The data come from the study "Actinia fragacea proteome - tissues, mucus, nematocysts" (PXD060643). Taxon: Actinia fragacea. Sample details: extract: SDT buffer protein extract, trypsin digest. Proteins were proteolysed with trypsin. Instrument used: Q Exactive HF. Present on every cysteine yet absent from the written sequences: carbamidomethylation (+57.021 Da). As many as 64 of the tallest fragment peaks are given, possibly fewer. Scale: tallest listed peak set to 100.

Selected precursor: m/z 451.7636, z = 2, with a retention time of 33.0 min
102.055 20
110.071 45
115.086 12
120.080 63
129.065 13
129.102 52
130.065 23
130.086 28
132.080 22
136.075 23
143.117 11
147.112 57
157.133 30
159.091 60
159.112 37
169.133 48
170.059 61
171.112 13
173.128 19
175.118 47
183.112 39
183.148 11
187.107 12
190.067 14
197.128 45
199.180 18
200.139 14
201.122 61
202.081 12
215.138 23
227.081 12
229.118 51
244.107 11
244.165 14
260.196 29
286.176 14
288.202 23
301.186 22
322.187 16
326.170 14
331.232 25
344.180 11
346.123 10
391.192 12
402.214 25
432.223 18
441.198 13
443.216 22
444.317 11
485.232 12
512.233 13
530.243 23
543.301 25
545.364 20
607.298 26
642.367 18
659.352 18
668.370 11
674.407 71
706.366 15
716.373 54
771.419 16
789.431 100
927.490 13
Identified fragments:
- 102.055: immonium E
- 129.102: y1-H2O
- 130.086: y1-NH3
- 147.112: y1
- 201.122: a2
- 229.118: b2
- 260.196: y2
- 286.176: int. TLA
- 326.170: int. ETL-H2O
- 331.232: y3
- 344.180: int. ETL
- 346.123: int. DET
- 441.198: b4-H2O
- 444.317: y4
- 545.364: y5
- 674.407: y6
- 771.419: y7-H2O
- 789.431: y7
Leading candidate: LDETLAIK
Posterior probability: 99%
Other candidates: none in contention
Modifications: none
Monoisotopic mass: 901.5120 Da
Precursor error: +0.7 ppm
Bond coverage: 7 of 7
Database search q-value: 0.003
Protein match: GRIP and coiled-coil domain-containing protein 2-like (LOC116301995, A0A6P8IJG5)
Residues: 768-775
Neutral mass: 901.513 Da
Peptide ends: one end was not made by the enzyme